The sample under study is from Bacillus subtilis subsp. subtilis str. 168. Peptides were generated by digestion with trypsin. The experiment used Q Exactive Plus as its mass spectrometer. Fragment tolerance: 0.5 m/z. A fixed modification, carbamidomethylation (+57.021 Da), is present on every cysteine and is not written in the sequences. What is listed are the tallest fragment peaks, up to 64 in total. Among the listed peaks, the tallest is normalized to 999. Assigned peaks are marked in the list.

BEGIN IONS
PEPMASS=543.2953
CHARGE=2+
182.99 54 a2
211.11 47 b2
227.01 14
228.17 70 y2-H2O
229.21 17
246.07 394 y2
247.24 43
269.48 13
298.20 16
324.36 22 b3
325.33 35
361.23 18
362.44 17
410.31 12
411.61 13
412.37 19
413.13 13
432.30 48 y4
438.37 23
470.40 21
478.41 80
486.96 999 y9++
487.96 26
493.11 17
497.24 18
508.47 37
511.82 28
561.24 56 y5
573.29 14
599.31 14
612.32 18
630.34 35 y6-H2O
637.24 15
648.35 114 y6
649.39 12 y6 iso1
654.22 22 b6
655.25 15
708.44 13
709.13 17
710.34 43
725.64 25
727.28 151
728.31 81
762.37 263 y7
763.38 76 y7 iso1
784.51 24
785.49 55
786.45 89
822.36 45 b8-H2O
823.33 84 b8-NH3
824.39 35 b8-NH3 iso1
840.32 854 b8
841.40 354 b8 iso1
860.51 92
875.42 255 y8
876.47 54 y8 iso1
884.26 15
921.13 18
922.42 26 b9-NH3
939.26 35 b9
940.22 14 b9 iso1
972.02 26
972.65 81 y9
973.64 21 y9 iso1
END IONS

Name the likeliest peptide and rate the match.
LPLNSEADVK, 0.99